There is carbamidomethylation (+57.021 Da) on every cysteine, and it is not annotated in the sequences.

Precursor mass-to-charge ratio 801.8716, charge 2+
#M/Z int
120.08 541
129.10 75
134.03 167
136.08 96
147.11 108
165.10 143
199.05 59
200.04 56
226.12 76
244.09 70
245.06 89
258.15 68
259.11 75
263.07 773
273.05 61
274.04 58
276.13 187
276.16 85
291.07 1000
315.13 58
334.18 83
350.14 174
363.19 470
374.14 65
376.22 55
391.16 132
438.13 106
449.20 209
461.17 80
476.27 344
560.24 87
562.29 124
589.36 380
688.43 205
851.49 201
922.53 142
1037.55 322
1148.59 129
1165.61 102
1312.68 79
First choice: CEFQDAYVLLSEK with an M+1 precursor, fair, 70%; or CEFQ[+0.9840]DAYVLLSEK, speculative, 20%
A deamidated peptide is hard to tell from a heavier isotope of the unmodified one.
Measured neutral mass: 1601.729 Da (M+1 peak)
Annotation for the first candidate:
- y1, 147.11
- y2, 276.16
- y3, 363.19
- y4, 476.27
- y5, 589.36
- y6, 688.43
- y7, 851.49
- y8, 922.53
- y9, 1037.55
- y10, 1165.61
- y11, 1312.68
- y1-H2O, 129.10
- y2-H2O, 258.15
- y10-NH3, 1148.59
- internal QD, 244.09
- internal FQ, 276.13
- internal QDA, 315.13
- internal AYV, 334.18
- internal DAY, 350.14
- internal YVL, 376.22
- internal FQD, 391.16
- internal DAYV, 449.20
- immonium F, 120.08
- immonium Y, 136.08

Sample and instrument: The sample was obtained from Homo sapiens. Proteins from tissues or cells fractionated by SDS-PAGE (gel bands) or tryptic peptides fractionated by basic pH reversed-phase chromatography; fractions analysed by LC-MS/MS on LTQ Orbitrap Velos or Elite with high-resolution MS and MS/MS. Sample details: clinical group: histologically normal; time: fetal; material: placenta; extract: basic reversed-phase peptide fractionation; method: basic reversed-phase fractionation, LTQ Orbitrap Elite; fraction: 09. The peptides come from proteins digested with trypsin. Fragmentation type: HCD.